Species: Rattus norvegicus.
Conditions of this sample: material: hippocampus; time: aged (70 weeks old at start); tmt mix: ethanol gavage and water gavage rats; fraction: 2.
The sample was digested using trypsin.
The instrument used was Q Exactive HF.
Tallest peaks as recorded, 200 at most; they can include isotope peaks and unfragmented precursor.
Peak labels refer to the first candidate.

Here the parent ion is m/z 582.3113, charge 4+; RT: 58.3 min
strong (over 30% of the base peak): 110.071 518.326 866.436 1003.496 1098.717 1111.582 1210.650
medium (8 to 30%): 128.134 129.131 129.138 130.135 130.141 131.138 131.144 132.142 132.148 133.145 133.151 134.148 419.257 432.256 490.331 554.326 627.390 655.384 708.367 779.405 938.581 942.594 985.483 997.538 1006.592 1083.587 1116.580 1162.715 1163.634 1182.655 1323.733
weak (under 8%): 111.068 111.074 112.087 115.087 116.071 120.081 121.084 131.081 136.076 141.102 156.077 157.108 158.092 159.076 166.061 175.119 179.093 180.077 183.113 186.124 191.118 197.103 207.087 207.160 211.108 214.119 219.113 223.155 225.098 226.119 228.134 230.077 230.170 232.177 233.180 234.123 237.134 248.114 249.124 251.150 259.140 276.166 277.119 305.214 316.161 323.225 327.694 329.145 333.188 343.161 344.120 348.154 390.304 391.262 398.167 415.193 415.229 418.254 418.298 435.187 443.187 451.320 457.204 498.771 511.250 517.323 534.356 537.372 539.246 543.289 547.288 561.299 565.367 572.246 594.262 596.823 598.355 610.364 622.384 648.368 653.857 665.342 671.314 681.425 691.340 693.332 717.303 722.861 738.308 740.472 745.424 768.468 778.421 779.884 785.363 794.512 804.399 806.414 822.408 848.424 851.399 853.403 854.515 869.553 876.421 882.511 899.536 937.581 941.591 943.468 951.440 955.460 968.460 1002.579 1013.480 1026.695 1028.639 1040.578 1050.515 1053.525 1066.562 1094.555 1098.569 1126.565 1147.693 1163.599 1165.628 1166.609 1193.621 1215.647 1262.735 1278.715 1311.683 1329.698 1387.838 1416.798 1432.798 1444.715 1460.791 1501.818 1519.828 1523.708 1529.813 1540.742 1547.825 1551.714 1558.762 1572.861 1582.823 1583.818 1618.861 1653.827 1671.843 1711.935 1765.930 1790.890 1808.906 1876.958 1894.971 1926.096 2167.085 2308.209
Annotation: imm. H at 110.07; b7 at 1111.58; y8 at 866.44; b8 at 1210.65; y9 at 1003.50; b2 at 518.33; b3 at 655.38; y7 at 779.41; b1 at 419.26; y6 at 708.37; b6 at 997.54; a8 at 1182.66; reporter ion at 131.14; reporter ion at 128.13; reporter ion at 129.13; reporter ion at 130.14; reporter ion at 132.14; reporter ion at 133.15; reporter ion at 129.14; b9 at 1323.73; reporter ion at 130.14; y9-H2O at 985.48; y10 at 1116.58; reporter ion at 134.15; reporter ion at 132.15; y4 at 432.26; reporter ion at 133.15; a3 at 627.39; reporter ion at 131.14; a7 at 1083.59; a2 at 490.33; b4 at 768.47; y5 at 561.30; b5 at 882.51; b11-H2O at 1529.81; y1 at 175.12; b7-NH3 at 1094.56; int ND at 230.08; b11 at 1547.83; imm. F at 120.08; y3 at 333.19; int NDN at 344.12; y8-H2O at 848.42; b10 at 1460.79; int NDNV at 443.19; y10-H2O at 1098.57; y15 at 1671.84; y14-H2O at 1540.74; y14++ at 779.88; int HS at 225.10; b8-NH3 at 1193.62; int HI at 251.15; imm. H iso1 at 111.07; int HI-CO at 223.16; cleaved tag at 305.21; y1-NH3 at 158.09; y11 at 1215.65; int FE at 277.12; y3-NH3 at 316.16; a11 at 1519.83; int SAFE at 435.19; y4-NH3 at 415.23; y15-H2O at 1653.83; int INDN at 457.20; b12 at 1618.86; b14 at 1894.97; a10 at 1432.80; a4 at 740.47; b8-H2O++ at 596.82; b7-H2O++ at 547.29; b9-NH3++ at 653.86; int DNV at 329.15; int SA-CO at 131.08; y16 at 1808.91; int NV-CO at 186.12; int HS-H2O at 207.09; y2-NH3 at 259.14; a1 at 391.26; int AFE at 348.15; y14 at 1558.76; y5-H2O at 543.29; y12 at 1329.70; int IN at 228.13; y16-H2O at 1790.89; int SA at 159.08; int HS-CO at 197.10; imm. R-NH3 at 112.09; y2 at 276.17; int IND at 343.16; y6-NH3 at 691.34; int NV at 214.12; int AF at 219.11; a5 at 854.52; y13++ at 722.86; y12-H2O at 1311.68; int VH at 237.13; int AF-CO at 191.12; b13 at 1765.93; int FE-CO at 249.12; imm. F iso1 at 121.08; b14-H2O at 1876.96; y13 at 1444.72; y1-H2O at 157.11
Sequences that fit:
  (tmtpro)-NVHINDNVLHSAFEVGTR	almost certain
Monoisotopic mass: 2325.2150 Da
Mass error: +0.5 ppm
Share of listed intensity explained: 78%
Species: Rattus norvegicus
Neutral mass: 2325.216 Da